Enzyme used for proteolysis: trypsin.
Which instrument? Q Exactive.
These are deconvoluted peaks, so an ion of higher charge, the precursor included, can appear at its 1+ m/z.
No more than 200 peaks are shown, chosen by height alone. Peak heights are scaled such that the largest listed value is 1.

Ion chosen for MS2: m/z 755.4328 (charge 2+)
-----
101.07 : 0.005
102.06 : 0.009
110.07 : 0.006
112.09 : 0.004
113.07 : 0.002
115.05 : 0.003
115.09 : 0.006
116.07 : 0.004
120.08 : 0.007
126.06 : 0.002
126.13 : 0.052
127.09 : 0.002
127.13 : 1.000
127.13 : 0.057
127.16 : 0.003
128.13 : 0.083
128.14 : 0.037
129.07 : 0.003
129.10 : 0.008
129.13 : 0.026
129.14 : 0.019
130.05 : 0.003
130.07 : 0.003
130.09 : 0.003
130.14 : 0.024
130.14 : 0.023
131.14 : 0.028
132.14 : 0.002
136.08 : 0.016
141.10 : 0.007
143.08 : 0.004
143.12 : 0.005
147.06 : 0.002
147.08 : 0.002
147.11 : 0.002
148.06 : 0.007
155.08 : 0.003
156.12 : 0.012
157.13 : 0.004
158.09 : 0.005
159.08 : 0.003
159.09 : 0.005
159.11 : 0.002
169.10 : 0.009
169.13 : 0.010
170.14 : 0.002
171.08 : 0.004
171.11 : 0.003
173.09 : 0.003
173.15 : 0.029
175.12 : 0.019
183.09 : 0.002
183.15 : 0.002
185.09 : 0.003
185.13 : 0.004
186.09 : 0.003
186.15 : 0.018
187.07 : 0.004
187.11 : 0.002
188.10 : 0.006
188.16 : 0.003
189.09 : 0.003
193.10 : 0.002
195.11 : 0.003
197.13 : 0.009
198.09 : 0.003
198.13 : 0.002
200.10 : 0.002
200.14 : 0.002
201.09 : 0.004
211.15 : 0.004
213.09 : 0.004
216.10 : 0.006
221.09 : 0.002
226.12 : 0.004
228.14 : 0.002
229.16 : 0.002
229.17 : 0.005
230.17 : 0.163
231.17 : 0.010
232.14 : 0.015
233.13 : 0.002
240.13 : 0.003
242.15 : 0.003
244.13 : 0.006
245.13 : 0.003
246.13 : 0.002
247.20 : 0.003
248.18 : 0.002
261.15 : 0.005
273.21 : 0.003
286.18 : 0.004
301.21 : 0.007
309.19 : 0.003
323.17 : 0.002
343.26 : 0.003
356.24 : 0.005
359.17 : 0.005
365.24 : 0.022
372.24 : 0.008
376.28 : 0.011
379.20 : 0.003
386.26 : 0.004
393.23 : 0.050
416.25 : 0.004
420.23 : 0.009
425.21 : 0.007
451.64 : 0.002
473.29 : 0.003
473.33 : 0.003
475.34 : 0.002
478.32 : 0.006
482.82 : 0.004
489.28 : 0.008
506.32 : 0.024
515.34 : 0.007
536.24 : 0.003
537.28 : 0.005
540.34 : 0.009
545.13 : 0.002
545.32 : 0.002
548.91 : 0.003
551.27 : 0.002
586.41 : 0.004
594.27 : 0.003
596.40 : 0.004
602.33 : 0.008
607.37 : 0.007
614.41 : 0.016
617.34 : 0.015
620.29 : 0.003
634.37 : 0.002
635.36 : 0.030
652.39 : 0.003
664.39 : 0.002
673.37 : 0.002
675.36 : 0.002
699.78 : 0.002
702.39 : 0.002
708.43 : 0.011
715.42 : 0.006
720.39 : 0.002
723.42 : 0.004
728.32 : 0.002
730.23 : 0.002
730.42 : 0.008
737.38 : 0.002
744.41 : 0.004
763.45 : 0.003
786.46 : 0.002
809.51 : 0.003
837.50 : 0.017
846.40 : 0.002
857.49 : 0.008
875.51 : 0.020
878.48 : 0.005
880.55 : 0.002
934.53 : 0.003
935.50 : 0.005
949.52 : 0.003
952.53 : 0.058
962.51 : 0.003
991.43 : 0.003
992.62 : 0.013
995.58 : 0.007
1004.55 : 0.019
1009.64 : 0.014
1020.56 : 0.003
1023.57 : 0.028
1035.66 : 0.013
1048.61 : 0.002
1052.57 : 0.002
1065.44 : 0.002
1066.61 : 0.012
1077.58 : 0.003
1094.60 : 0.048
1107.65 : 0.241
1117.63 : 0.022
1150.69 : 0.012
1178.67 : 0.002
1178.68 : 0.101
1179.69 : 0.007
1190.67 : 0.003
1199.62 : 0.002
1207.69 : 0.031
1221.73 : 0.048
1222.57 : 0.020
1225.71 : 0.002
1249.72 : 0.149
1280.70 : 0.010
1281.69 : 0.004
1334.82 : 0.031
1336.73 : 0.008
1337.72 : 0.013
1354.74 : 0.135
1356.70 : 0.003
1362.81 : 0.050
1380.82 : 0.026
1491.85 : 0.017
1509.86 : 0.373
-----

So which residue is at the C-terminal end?
E (glutamate).

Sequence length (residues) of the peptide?
9 amino acid residues.

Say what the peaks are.
148.06 = y1, 261.15 = y2, 875.51 = y6, 1004.55 = y7, 1117.63 = y8, 393.23 = b1, 506.32 = b2, 635.36 = b3, 992.62 = b4, 1107.65 = b5, 1178.68 = b6, 1249.72 = b7, 1362.81 = b8, 130.05 = y1-H2O, 857.49 = y6-H2O, 545.32 = b5-H2O(2+), 365.24 = a1, 478.32 = a2, 607.37 = a3, 1150.69 = a6, 1221.73 = a7, 1334.82 = a8, 1509.86 = precursor, 602.33 = int(EK[+229.1629]D), 673.37 = int(EK[+229.1629]DA), 715.42 = int(IEK[+229.1629]D), 102.06 = immonium E, 136.08 = immonium Y, 230.17 = cleaved tag, 126.13 = tag reporter, 127.13 = tag reporter, 127.13 = tag reporter, 128.13 = tag reporter, 128.14 = tag reporter, 129.13 = tag reporter, 129.14 = tag reporter, 130.14 = tag reporter, 130.14 = tag reporter, 131.14 = tag reporter, 132.14 = tag reporter iso1, 231.17 = cleaved tag iso1, 1179.69 = b6 iso1

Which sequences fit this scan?
[+229.1629]-YIEK[+229.1629]DAALE
Assignment confidence: 0.99

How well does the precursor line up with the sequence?
The mass error is +1.2 ppm, as the calculated m/z is 755.4319.